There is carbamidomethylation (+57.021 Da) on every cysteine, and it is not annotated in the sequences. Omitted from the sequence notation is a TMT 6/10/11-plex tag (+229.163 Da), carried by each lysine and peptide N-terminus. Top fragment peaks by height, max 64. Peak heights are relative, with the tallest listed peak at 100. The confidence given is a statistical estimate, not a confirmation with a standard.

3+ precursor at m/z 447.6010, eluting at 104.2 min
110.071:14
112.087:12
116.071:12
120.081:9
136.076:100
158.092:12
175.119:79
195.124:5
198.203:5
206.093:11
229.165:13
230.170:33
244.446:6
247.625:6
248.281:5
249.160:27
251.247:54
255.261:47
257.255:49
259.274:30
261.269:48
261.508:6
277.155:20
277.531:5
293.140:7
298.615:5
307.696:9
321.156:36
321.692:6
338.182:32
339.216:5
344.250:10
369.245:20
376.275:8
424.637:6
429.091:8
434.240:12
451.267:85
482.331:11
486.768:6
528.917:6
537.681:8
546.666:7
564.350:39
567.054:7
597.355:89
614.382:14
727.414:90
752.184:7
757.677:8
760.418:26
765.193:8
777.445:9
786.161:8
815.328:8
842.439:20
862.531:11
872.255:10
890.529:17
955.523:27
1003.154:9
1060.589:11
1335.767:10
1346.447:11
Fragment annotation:
y1 +R	175.119
y2 +Y	338.182
y3 +L	451.267
y4 +I	564.350
y5 +Y	727.414
y6 +D	842.439
y7 +I	955.523
b3 +RID	614.382
b3 2+	307.696
b4 +Y	777.445
b5 +I	890.529
y1-NH3	158.092
y2-NH3	321.156
y3-NH3	434.240
b2-NH3	482.331
b3-NH3	597.355
b4-NH3	760.418
a5	862.531
int. YI-CO	249.160
int. YI	277.155
imm R-NH3	112.087
imm Y	136.076
intact tag	230.170
Match: RIDYILYR (0.99)
Mods: only the fixed ones; Theoretical neutral mass: 1339.7815 Da; Intensity explained: 61%; Precursor neutral mass: 1339.781 Da; Order taken from the database: none

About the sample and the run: Species: Mytilus galloprovincialis. The sample: run type: fraction series; material: gills; mixed conditions: control, solvent control (acetone) and TDCPP 10 µg/L at 7 and 28 days; extract: high pH reversed-phase peptide fraction; fraction: fraction 7. Protease: trypsin. MS used: LTQ Orbitrap Elite.